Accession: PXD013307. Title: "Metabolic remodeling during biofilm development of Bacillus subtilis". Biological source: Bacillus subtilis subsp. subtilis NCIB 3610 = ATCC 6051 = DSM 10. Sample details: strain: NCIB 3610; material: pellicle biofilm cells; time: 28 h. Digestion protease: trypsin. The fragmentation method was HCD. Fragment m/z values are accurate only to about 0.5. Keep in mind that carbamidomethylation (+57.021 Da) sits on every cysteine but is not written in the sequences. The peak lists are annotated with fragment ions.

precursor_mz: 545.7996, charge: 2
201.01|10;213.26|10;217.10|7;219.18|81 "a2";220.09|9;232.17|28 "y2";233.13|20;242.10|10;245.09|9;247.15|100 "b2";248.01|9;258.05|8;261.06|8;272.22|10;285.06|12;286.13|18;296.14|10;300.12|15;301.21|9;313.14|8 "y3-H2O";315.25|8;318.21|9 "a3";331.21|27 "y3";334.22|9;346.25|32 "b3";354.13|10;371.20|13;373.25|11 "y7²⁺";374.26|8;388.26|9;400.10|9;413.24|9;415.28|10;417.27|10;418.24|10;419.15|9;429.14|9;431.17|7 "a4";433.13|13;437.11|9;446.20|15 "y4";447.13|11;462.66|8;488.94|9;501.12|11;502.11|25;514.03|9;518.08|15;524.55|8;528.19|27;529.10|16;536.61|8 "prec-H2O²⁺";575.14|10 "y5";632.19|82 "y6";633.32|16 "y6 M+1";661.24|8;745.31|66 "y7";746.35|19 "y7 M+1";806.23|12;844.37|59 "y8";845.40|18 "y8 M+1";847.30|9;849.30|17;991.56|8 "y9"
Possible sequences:
#1 VFVLGEDVGR (confidence 99%)
Calculated monoisotopic mass: 1089.5819 Da; Precursor mass error: +2.6 ppm; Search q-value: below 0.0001; Protein: 2-oxoisovalerate dehydrogenase subunit beta (bfmBAB, P37941); Residues: 24-33; Order taken from the database: G9-R10